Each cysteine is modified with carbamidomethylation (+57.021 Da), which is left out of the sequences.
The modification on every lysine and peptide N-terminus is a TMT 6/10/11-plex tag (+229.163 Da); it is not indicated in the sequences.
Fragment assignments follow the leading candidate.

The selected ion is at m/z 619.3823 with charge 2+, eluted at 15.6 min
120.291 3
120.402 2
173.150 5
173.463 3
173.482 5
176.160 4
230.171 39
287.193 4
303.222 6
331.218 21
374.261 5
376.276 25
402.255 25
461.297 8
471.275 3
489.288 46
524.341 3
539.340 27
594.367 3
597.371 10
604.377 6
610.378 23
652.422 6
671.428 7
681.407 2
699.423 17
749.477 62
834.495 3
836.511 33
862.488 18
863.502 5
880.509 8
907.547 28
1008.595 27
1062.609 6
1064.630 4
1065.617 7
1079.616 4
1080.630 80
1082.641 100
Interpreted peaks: 749.477 = y4; 489.288 = b3; 230.171 = intact tag; 836.511 = y5; 907.547 = y6; 539.340 = y2; 376.276 = y1; 402.255 = b2; 610.378 = prec-H2O^2+; 331.218 = b1; 862.488 = b6; 699.423 = b5; 461.297 = a3; 671.428 = a5; 303.222 = a1; 652.422 = y3; 374.261 = a2; 834.495 = a6; 471.275 = b3-H2O
Top hit: TASPIYK (high)
Mods: only the fixed ones; Molecular formula: C52[13C]8H98N10[15N]2O15; Calculated mass: 1236.7484 Da; Matched intensity: 58%; Backbone bonds with an ion: 6 of 6; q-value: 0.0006; Peptide ends: one end was not made by the enzyme; Order not fixed by the main ion series: none

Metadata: The sample analysed here came from Chlamydomonas reinhardtii. Experimental condition: material: extracellular vesicles from culture medium. The digestion used trypsin. MS2 spectra: HCD, acquired on Orbitrap Fusion.